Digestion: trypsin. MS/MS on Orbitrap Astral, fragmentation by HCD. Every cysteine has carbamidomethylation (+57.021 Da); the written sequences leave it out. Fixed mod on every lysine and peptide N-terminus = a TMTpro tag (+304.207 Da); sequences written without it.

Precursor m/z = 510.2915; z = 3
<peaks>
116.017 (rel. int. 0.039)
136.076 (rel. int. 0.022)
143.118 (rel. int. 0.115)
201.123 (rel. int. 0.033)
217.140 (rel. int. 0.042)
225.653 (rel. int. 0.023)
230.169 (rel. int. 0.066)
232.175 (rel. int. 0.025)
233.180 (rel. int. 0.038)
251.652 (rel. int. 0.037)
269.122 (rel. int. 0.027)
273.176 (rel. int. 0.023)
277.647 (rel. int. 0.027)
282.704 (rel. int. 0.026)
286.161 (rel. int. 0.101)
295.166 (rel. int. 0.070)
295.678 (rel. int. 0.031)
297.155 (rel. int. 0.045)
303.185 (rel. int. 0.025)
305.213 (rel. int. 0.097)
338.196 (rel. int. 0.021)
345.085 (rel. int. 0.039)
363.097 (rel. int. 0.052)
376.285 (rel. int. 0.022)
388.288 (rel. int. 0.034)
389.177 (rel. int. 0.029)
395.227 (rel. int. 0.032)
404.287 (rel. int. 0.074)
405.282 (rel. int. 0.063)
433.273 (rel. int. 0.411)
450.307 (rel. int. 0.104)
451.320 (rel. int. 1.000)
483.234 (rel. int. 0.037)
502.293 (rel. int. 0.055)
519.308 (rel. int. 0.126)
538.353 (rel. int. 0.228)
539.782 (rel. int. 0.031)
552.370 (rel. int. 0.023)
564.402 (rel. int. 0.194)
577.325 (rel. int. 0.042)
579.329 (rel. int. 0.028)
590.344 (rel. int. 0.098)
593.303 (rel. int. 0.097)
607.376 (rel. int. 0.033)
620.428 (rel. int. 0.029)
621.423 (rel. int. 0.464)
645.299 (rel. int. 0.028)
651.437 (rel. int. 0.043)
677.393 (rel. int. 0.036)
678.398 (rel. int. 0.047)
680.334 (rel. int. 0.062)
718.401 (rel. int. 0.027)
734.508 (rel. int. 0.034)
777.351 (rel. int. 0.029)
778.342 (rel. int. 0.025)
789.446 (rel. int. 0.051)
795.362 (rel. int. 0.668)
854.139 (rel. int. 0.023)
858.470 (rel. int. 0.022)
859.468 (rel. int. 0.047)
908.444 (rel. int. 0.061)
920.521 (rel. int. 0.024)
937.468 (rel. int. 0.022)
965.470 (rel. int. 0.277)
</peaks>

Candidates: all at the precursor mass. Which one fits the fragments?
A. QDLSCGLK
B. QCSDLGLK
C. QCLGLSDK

The answer is B, QCSDLGLK. Number of matched b and y ions: 7 for A, 11 for B and 3 for C.

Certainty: confident, 99%
Identified fragments: y2^2+ at 282.704, intact tag at 305.213, CSD-H2O internal at 345.085, CSD internal at 363.097, b1 at 433.273, y1 at 451.320, y2 at 564.402, b2 at 593.303, y3 at 621.423, b3 at 680.334, y4 at 734.508, b4-H2O at 777.351, b4-NH3 at 778.342, b4 at 795.362, b5 at 908.444, a6 at 937.468, b6 at 965.470